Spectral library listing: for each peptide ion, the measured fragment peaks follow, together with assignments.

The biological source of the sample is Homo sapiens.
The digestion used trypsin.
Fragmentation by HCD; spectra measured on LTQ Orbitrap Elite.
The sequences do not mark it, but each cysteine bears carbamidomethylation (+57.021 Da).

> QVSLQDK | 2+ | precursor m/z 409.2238
101.071 | 20% [a1]
102.055 | 4%
110.071 | 7%
120.066 | 5%
120.081 | 5%
127.087 | 5%
129.066 | 3%
129.102 | 28% [y1-H2O]
130.086 | 15% [y1-NH3]
132.102 | 7%
136.076 | 24%
138.091 | 5%
143.118 | 6%
147.113 | 22% [y1]
155.118 | 10%
157.134 | 3%
159.092 | 8%
173.129 | 27% [SL-CO internal]
175.090 | 5%
175.119 | 13%
182.129 | 33%
183.113 | 100% [SL-H2O internal]
188.071 | 3%
200.140 | 45% [a2]
201.124 | 14% [SL internal]
210.124 | 14% [b2-H2O]
211.108 | 10% [b2-NH3]
226.083 | 3%
226.119 | 5%
228.134 | 5% [b2]
242.150 | 3% [LQ internal]
244.093 | 13% [QD internal]
244.129 | 5% [y2-H2O]
245.113 | 3% [y2-NH3]
262.140 | 36% [y2]
297.156 | 12% [b3-H2O]
298.140 | 7% [b3-NH3]
312.193 | 3%
329.181 | 6% [SLQ internal]
365.218 | 3%
372.188 | 22% [y3-H2O]
373.172 | 38% [y3-NH3]
382.245 | 3%
390.198 | 31% [y3]
391.218 | 3%
391.709 | 3%
392.230 | 3%
400.219 | 55% [parent-H2O^2]
418.206 | 3%
427.268 | 5%
444.210 | 4% [SLQD internal]
503.283 | 21% [y4]
532.246 | 12%
538.297 | 6% [b5-H2O]
572.302 | 3% [y5-H2O]
573.286 | 7% [y5-NH3]
590.315 | 96% [y5]
614.325 | 3%
632.335 | 4%
645.332 | 3%
653.325 | 11% [b6-H2O]
671.336 | 4% [b6]
689.383 | 10% [y6]
702.354 | 21%
Conf.: 99%

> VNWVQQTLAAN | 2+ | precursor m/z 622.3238
101.071 | 4% [imm. Q]
115.086 | 4% [AA-CO internal]
120.080 | 4%
129.102 | 3%
133.061 | 100% [y1]
143.082 | 7% [AA internal]
159.092 | 31% [imm. W]
185.129 | 6% [LA internal]
186.123 | 3% [a2]
187.072 | 23% [y2-NH3]
187.144 | 4% [TL-CO internal]
197.091 | 5% [b2-NH3]
204.098 | 37% [y2]
212.103 | 3% [QT-H2O internal]
214.119 | 34% [b2]
215.139 | 4% [TL internal]
228.134 | 4% [VQ internal]
230.114 | 3% [QT internal]
240.098 | 3%
256.165 | 4% [LAA internal]
257.125 | 9% [y3-H2O]
258.160 | 4% [WV-CO internal]
273.135 | 4% [NW-CO internal]
275.135 | 9% [y3]
286.155 | 4% [WV internal]
286.176 | 3% [TLA internal]
301.129 | 9% [NW internal]
323.136 | 5%
340.161 | 10% [QQT-H2O internal]
341.147 | 5%
343.197 | 3% [QTL internal]
356.193 | 5% [VQQ internal]
358.171 | 4% [QQT internal]
378.197 | 3%
383.171 | 4% [b3-NH3]
397.203 | 4%
400.198 | 36% [b3]
408.223 | 3%
411.201 | 4%
414.210 | 5%
419.715 | 9%
428.721 | 5%
439.229 | 3%
453.245 | 6%
454.238 | 8%
471.265 | 4%
482.240 | 4% [b4-NH3]
499.267 | 12% [b4]
525.269 | 5%
528.260 | 5% [NWVQ internal]
542.285 | 4%
582.291 | 3%
625.307 | 4%
627.325 | 8% [b5]
639.286 | 3%
727.380 | 4% [y7-H2O]
739.360 | 4%
755.386 | 8% [b6]
821.390 | 4%
838.423 | 16% [b7-H2O]
839.399 | 4% [b7-NH3]
856.430 | 11% [b7]
951.498 | 4% [b8-H2O]
969.506 | 5%
Conf.: 99%

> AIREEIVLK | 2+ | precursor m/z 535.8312
101.107 | 2% [imm. K]
110.071 | 4%
120.080 | 5%
127.087 | 3%
129.102 | 42% [y1-H2O]
130.086 | 29% [y1-NH3]
136.076 | 31%
147.113 | 64% [y1]
155.082 | 10%
157.097 | 7%
157.134 | 6% [a2]
171.113 | 20%
175.119 | 5%
182.081 | 10%
185.165 | 3%
199.108 | 22%
205.097 | 3%
226.155 | 6%
238.119 | 6%
242.187 | 6% [y2-H2O]
249.160 | 14%
254.150 | 22%
256.129 | 53%
260.197 | 42% [y2]
262.119 | 2%
277.155 | 4%
281.150 | 7%
283.176 | 3%
300.159 | 4% [b5^2]
309.192 | 2%
327.203 | 48%
337.187 | 6%
338.171 | 2%
341.230 | 3% [b3]
342.705 | 10%
355.198 | 38%
356.703 | 5% [b6^2]
359.267 | 6% [y3]
363.200 | 4%
388.081 | 2%
392.241 | 2%
405.177 | 2%
434.086 | 2%
435.224 | 46%
474.238 | 2%
518.263 | 4%
571.320 | 3% [a5]
582.288 | 3% [b5-NH3]
599.314 | 32% [b5]
665.338 | 6%
684.403 | 9% [a6]
711.418 | 3%
712.399 | 71% [b6]
777.361 | 3%
783.472 | 32% [a7]
794.379 | 20%
810.486 | 4%
811.467 | 100% [b7]
869.512 | 3% [y7-NH3]
896.556 | 20% [a8]
907.460 | 4%
924.552 | 36% [b8]
941.579 | 4%
942.569 | 5%
Conf.: 99%